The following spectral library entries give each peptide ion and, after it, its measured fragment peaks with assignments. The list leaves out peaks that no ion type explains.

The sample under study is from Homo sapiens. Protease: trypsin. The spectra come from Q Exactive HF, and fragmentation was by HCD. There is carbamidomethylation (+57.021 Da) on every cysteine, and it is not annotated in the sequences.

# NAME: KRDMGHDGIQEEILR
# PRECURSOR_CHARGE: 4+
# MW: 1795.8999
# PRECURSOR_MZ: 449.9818
mz | I | Annotation
175.119 | 999 | y1
271.173 | 208 | y2-17
288.202 | 781 | y2
401.287 | 717 | y3
420.695 | 307 | b7(2+)
505.744 | 550 | b9(2+)
530.333 | 386 | y4
556.951 | 240 | y14(3+)
569.776 | 276 | b10(2+)
625.783 | 243 | b11-17(2+)
659.373 | 570 | y5
Confidence: 0.99

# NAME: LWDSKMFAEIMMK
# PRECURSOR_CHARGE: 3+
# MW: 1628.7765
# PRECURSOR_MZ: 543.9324
mz | I | Annotation
120.082 | 170 | imm. F
129.103 | 999 | y1-18
130.087 | 196 | y1-17
147.114 | 280 | y1
159.092 | 401 | imm. W
216.135 | 185 | int. SK
260.143 | 72 | y2-18
272.176 | 504 | a2
278.154 | 335 | y2
300.173 | 218 | b2
313.151 | 96 | int. DSK-18
314.172 | 71 | int. AEI
331.162 | 73 | int. DSK
409.195 | 255 | y3
445.212 | 99 | int. AEIM
462.205 | 157 | int. DSKM
479.196 | 104 | int. MFAE
522.279 | 146 | y4
608.300 | 135 | y10(2+)
608.802 | 148 | y10(2+)+i
651.321 | 102 | y5
665.818 | 276 | y11(2+)
722.360 | 241 | y6
758.856 | 210 | y12(2+)
869.425 | 608 | y7
1000.463 | 519 | y8
1108.518 | 75 | b9
Confidence: 0.99

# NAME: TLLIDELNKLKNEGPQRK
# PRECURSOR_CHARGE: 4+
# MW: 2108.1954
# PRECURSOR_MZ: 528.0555
mz | I | Annotation
187.144 | 999 | a2
199.181 | 378 | int. LL-28
215.139 | 221 | b2
227.176 | 76 | int. LL
245.076 | 41 | int. DE
358.162 | 54 | int. IDE
556.976 | 160 | y14(3+)
585.347 | 106 | y5
594.667 | 213 | y15(3+)
632.361 | 194 | y16(3+)
656.379 | 79 | y11(2+)
712.916 | 74 | y12(2+)
777.441 | 125 | y13(2+)
826.437 | 122 | y14-17(2+)
828.430 | 83 | y7
834.957 | 727 | y14(2+)
891.493 | 151 | y15(2+)
956.529 | 81 | y8
Confidence: 0.99

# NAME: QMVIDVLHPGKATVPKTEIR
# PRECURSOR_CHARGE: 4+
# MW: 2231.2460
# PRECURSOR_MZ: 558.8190
mz | I | Annotation
175.119 | 130 | y1
185.166 | 235 | int. VI-28
201.124 | 92 | int. TV
213.159 | 154 | int. VI
232.113 | 109 | a2
242.098 | 104 | b2-18
251.150 | 109 | int. LH
260.106 | 146 | b2
288.204 | 305 | y2
328.187 | 214 | int. VID
363.218 | 136 | y6-18(2+)
372.223 | 552 | y6(2+)
432.930 | 163 | y12(3+)
465.248 | 126 | int. DVLH
478.618 | 130 | y13(3+)
518.296 | 309 | y4
554.317 | 539 | parent-18(4+)
554.566 | 199 | parent-17(4+)
569.273 | 169 | b5-18
587.677 | 212 | y16(3+)
588.007 | 358 | y16(3+)+i
625.364 | 238 | y17(3+)
639.884 | 114 | y12-18(2+)
646.387 | 118 | y5
648.886 | 999 | y12(2+)
708.402 | 108 | y13-18(2+)
717.411 | 167 | y13(2+)
717.919 | 246 | y13(2+)+i
743.443 | 991 | y6
781.430 | 260 | b7-18
782.407 | 99 | b7-17
928.539 | 180 | y17-18(2+)
1014.598 | 151 | y9
Confidence: 0.99